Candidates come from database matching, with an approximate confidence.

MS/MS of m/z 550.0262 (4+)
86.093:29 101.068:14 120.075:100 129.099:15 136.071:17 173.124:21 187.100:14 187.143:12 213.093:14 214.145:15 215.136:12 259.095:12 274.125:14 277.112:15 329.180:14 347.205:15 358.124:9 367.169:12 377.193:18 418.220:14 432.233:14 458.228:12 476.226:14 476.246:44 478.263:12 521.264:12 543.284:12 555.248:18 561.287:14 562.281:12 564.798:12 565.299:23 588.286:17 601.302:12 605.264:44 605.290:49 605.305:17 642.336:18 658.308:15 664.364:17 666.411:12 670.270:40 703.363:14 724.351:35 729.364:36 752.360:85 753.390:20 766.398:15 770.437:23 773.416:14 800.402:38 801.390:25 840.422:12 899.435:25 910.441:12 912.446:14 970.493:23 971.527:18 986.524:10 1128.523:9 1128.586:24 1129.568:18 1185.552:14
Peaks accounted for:
347.205: y(3) +TAR
476.246: y(4) +E
605.290: y(5) +E
752.360: y(6) +F
899.435: y(7) +F
329.180: b(3) +TVQ
766.398: b(7)
1128.586: b(11)
564.798: b(11)(2+)
458.228: y(4)-18
562.281: y(10)-17(2+)
912.446: b(8)-17
605.305: b(12)-18(2+)
601.302: internal-PKPDY
Match: TVQPKPDYGAAVAFFEETAR
Reliability: 90%
Next best: none close
Formula: C100H149N25O31 | Calculated monoisotopic mass: 2196.0851 Da | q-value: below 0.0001 | Precursor neutral mass: 2196.076 Da

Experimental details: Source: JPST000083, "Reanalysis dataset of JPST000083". Sample: Homo sapiens. Experimental condition: strain: 414C2 induced pluripotent stem cell line; material: cells. Digestion: trypsin. Data were collected on TripleTOF 5600.